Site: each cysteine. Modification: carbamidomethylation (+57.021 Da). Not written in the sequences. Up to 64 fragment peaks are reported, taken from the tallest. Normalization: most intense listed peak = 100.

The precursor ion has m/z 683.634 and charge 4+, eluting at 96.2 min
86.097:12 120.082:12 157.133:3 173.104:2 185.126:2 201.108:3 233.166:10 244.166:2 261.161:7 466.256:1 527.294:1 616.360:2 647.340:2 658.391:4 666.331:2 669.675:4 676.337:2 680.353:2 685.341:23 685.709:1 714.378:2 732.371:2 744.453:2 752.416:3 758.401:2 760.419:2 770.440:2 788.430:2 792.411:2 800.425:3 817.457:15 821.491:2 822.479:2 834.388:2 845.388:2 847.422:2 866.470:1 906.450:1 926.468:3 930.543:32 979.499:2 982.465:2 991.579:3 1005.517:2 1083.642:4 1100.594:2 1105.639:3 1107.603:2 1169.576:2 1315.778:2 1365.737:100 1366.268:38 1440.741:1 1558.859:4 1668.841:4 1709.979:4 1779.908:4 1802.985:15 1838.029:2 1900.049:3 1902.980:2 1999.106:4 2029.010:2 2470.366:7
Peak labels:
m/z 1366.268: parent^2
m/z 930.543: b9
m/z 817.457: b8
m/z 86.097: imm L/I
m/z 120.082: imm F
m/z 658.391: y11^2
m/z 1105.639: y9
m/z 1315.778: y11
m/z 770.440: y13-H2O^2
m/z 821.491: y6
Peptide candidates:
- AVVLHPEALPFNQPINGLEIIYKR | 90%
Modified residues: none; Formula: C128H203N33O33; Monoisotopic mass: 2730.5221 Da; Intensity explained: 31%; Bonds covered: 5 of 23; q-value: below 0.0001; Protein: Sugar ABC transporter ATPase (PS683_02418, A0A5E6QT28); Protein's organism: Pseudomonas fluorescens; Neutral mass: 2730.507 Da

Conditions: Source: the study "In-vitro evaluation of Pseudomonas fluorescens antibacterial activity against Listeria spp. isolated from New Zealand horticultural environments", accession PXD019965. Taxonomy: Pseudomonas fluorescens. Experimental condition: material: cells; medium: BHI broth; time: 24 h growth; extract: whole-cell lysate, tryptic digest. Proteins were digested with trypsin. The mass spectrometer used for acquisition was TripleTOF 6600.